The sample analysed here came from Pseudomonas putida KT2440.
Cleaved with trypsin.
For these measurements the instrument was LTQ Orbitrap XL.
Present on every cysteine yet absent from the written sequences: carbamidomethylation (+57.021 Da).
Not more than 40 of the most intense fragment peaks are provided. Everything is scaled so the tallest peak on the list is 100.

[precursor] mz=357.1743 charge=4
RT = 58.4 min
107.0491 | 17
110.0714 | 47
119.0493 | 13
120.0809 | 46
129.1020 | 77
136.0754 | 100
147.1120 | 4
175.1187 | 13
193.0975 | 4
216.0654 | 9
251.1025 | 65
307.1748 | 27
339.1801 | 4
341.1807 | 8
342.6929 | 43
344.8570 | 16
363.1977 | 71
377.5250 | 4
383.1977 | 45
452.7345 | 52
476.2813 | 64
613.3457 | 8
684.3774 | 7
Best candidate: DYDKGYAHISTR, probability 0.99
Modifications: none
Calculated mass: 1424.6684 Da
Mass error: -0.2 ppm
Explained intensity: 75%
Bonds covered: 8 of 11
Source protein: Sulphite reductase hemoprotein, beta subunit (cysI, Q88KB9)
Location: 77-88
Organism: Pseudomonas putida
Precursor neutral mass: 1424.668 Da
Order not shown by the fragments: D1-Y2, G5-Y6, S10-T11
Ions assigned:
110.0714 → immonium H
136.0754 → immonium Y
175.1187 → y1
251.1025 → a2
307.1748 → y5++
342.6929 → y6++
344.8570 → y9+++
363.1977 → y3
383.1977 → y10+++
452.7345 → y8++
476.2813 → y4
613.3457 → y5
684.3774 → y6